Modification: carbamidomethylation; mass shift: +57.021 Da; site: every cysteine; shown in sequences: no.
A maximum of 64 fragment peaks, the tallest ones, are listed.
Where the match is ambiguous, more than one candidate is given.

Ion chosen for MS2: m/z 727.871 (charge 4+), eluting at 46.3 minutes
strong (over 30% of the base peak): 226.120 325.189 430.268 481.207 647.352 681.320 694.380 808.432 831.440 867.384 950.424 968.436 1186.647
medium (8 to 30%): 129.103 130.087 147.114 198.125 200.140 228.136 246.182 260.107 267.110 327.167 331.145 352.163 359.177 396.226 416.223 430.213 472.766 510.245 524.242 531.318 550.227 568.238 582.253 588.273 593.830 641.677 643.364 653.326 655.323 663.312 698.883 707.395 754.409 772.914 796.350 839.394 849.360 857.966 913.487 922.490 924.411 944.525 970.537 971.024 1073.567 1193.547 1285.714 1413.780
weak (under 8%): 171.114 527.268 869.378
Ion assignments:
m/z 147.114: y_1
m/z 246.182: y_2
m/z 430.268: y_4
m/z 531.318: y_5
m/z 694.380: y_6
m/z 831.440: y_7
m/z 416.223: y_7++
m/z 944.525: y_8
m/z 472.766: y_8++
m/z 1073.567: y_9
m/z 1186.647: y_10
m/z 593.830: y_10++
m/z 396.226: y_10+++
m/z 1285.714: y_11
m/z 643.364: y_11++
m/z 1413.780: y_12
m/z 707.395: y_12++
m/z 772.914: y_13++
m/z 808.432: y_14++
m/z 857.966: y_15++
m/z 647.352: y_17+++
m/z 352.163: b_3
m/z 481.207: b_4
m/z 568.238: b_5
m/z 681.320: b_6
m/z 796.350: b_7
m/z 867.384: b_8
m/z 968.436: b_9
m/z 1193.547: b_11
m/z 129.103: y_1-H2O
m/z 130.087: y_1-NH3
m/z 698.883: y_12-NH3++
m/z 913.487: y_16-NH3++
m/z 550.227: b_5-H2O
m/z 663.312: b_6-H2O
m/z 950.424: b_9-H2O
m/z 524.242: b_10-H2O++
m/z 588.273: b_11-H2O++
m/z 653.326: a_6
m/z 839.394: a_8
m/z 171.114: int. VA
m/z 198.125: int. PQ-CO
m/z 200.140: int. QV-CO
m/z 226.120: int. PQ
m/z 228.136: int. QV
m/z 260.107: int. MQ
m/z 267.110: int. HE
m/z 325.189: int. PQV
m/z 327.167: int. TPQ
m/z 331.145: int. AMQ
m/z 359.177: int. MQV
m/z 430.213: int. QVAM
m/z 527.268: int. PQVAM
m/z 655.323: int. PQVAMQ
Proposed sequence: VDHESLN(+0.98)ATPQVAMQVLEIHYTPSVK selected as M+1 (0.85); VDHESLN(+0.98)ATPQ(+0.98)VAMQVLEIHYTPSVK (0.05)
Chemical formula: C128H203N33O42S
Theoretical neutral mass: 2906.4484 Da
Intensity explained: 92%
Backbone bonds with an ion: 21 of 25
Source protein: Cell adhesion molecule 2 (CADM2, Q8N3J6)
Protein positions: 205-230
Measured neutral mass: 2907.455 Da (M+1 peak)

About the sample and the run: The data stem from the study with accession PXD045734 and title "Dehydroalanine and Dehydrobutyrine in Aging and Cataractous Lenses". This one is from Homo sapiens. Experimental condition: material: lens fiber cells; extract: urea-insoluble fraction; lens region: inner nucleus. Peptides were produced with trypsin as the protease. Mass spectrometer: Q Exactive. Fragmentation method: HCD.